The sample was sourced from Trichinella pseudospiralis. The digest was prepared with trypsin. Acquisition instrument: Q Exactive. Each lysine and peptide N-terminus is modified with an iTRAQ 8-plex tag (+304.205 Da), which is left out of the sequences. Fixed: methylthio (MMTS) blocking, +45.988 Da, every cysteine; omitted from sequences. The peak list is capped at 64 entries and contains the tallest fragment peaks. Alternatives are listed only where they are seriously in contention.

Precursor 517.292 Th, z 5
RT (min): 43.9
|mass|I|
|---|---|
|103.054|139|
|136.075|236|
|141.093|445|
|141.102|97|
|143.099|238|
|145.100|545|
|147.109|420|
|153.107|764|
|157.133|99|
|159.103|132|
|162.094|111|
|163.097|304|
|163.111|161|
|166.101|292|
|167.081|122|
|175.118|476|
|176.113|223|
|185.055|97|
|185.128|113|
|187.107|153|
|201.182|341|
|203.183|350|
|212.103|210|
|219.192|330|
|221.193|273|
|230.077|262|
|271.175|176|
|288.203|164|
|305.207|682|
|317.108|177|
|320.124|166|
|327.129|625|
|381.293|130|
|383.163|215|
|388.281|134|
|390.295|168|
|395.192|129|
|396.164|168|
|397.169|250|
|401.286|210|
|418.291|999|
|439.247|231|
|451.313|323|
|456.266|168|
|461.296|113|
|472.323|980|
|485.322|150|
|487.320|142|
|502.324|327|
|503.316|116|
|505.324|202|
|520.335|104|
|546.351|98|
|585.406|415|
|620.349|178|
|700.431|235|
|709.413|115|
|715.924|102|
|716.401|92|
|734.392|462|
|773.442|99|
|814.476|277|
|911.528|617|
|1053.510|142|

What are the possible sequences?
ISDNFGDVSKPNDIALLR
P(correct): 99%

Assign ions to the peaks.
b1 at 418.291 | y4 at 472.323 | int PND at 327.129 | y8 at 911.528 | y1 at 175.118 | b4 at 734.392 | y5 at 585.406 | y7 at 814.476 | y6 at 700.431 | y3 at 401.286 | b2 at 505.324 | b3 at 620.349 | int SDN at 317.108 | y2-NH3 at 271.175 | a1 at 390.295 | y8^2 at 456.266 | int FGD at 320.124 | y2 at 288.203 | b2-H2O at 487.320 | b7 at 1053.510 | y10^2 at 715.924

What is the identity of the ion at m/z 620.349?
Ion b3 is the peak at m/z 620.349: the first 3 residues (ISD), charge 1+.

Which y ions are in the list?
y1, y2, y3, y4, y5, y6, y7, y8 and y10.

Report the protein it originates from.
Transmembrane protease serine 13 (TMPRSS13, A0A0V1FXR6), residues 611 to 628 (shared; other genes: 1).

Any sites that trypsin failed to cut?
There are none.